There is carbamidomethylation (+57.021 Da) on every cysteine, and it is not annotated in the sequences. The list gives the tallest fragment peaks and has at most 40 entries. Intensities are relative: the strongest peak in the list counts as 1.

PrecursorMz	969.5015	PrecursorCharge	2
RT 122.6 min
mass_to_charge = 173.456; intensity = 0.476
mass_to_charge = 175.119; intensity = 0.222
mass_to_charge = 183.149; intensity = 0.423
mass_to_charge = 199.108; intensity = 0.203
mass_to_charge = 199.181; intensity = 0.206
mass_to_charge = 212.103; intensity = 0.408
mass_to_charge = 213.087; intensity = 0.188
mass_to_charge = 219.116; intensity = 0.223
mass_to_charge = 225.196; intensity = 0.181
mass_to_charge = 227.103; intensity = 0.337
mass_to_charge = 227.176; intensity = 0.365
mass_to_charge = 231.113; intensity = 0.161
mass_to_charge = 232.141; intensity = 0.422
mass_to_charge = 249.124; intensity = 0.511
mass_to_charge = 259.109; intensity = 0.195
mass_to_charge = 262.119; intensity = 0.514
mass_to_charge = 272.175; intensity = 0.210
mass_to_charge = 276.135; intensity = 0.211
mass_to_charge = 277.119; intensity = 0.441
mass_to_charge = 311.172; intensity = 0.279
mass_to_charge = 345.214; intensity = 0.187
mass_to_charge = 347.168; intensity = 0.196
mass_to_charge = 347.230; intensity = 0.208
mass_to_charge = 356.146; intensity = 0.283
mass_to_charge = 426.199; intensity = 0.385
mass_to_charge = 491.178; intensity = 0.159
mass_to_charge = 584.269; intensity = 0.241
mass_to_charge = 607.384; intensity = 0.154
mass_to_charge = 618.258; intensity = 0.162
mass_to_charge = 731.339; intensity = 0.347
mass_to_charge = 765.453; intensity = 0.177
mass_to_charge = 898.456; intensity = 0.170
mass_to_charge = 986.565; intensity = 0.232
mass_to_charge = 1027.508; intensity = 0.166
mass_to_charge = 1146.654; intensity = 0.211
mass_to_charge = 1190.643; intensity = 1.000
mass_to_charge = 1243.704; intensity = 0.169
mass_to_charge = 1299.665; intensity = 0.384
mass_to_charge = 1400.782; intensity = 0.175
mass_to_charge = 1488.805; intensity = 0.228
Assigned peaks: 347.230: y3 | 607.384: y5 | 765.453: y7 | 1190.643: y11 | 1400.782: y13 | 277.119: b2 | 259.109: b2-H2O | 618.258: b5-NH3 | 731.339: b6-NH3 | 249.124: a2 | 311.172: int PNV | 426.199: int PNVD | 584.269: int PNVDSA
Matches: {"EFFNPIPNVDSAFISIK": 0.90}
Modifications: none | Chemical formula: C92H136N20O26 | Precursor error: -2.6 ppm | Explained intensity: 37% | Bond coverage: 6 of 16 | Species: Fusobacterium nucleatum | Measured neutral mass: 1936.988 Da | Order taken from the database: E1-F2, F3-N4, P5-I6, P7-D10, S11-A12, F13-I14, S15-K17

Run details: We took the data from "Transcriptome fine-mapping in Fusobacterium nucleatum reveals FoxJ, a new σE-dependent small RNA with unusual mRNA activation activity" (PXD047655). The specimen is from Fusobacterium nucleatum subsp. nucleatum ATCC 23726. Recorded for this sample: strain: ATCC 23726; material: cells; genome: NZ_CP028109.1. The enzyme used for digestion was trypsin. Measured on Orbitrap Fusion (HCD).